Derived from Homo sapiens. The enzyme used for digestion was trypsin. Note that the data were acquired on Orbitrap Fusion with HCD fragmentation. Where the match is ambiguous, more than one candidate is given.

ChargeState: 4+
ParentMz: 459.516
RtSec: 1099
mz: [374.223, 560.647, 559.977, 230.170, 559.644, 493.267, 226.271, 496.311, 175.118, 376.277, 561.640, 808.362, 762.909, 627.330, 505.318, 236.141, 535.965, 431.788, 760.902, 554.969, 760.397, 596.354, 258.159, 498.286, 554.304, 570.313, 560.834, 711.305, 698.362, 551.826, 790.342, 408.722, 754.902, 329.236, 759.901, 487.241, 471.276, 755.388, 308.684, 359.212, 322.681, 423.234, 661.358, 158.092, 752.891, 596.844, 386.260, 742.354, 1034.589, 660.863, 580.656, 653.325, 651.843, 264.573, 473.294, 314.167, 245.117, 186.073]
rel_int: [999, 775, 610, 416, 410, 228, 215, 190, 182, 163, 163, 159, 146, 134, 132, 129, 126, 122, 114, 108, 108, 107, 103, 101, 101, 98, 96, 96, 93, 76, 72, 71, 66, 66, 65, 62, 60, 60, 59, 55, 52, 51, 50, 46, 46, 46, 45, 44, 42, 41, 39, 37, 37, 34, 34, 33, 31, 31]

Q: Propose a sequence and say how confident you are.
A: (+229.16)-EREAEEK(+229.16)EK(+229.16)
Confidence in the match: 0.99
Also possible: none found

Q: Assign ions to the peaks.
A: 230.170 tag ion; 258.159 b2++; 314.167 b3-NH3++; 322.681 b3++; 359.212 b1; 374.223 y5+++; 376.277 y1; 431.788 y3++; 487.241 b6++; 496.311 y4++; 498.286 b2-NH3; 505.318 y2; 551.826 y5-H2O++; 560.834 y5++; 596.354 y6++; 627.330 b3-NH3; 660.863 y7++; 698.362 b4-NH3

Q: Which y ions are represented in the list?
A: y1, y2, y3, y4, y5, y6 and y7.

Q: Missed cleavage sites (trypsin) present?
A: It contains 2, located after R2 and K7.